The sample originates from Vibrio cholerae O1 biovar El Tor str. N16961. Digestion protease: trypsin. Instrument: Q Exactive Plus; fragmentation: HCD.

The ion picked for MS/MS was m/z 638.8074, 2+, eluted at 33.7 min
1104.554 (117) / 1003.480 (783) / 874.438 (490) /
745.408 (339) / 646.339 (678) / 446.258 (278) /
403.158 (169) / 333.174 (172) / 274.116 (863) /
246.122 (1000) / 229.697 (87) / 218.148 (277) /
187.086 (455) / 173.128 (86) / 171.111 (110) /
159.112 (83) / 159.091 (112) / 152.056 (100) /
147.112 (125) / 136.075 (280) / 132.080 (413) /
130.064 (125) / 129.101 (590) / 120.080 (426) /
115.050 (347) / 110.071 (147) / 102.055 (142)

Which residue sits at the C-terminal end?
K, lysine.

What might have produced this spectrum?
{"SWEEVAELDAK": "99%"}

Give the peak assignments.
102.055 (imm E); 129.101 (y1-H2O); 147.112 (y1); 159.091 (imm W); 171.111 (int. VA); 218.148 (y2); 246.122 (a2); 274.116 (b2); 333.174 (y3); 403.158 (b3); 446.258 (y4); 646.339 (y6); 745.408 (y7); 874.438 (y8); 1003.480 (y9)

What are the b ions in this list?
b2 and b3.

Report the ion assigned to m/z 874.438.
At m/z 874.438: y8, corresponding to the last 8 residues (EVAELDAK), charge 1+.

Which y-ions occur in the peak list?
y1, y2, y3, y4, y6, y7, y8 and y9.

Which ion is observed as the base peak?
m/z: 246.122 | Ion: a2 | Description: the first 2 residues (SW), charge 1+, minus CO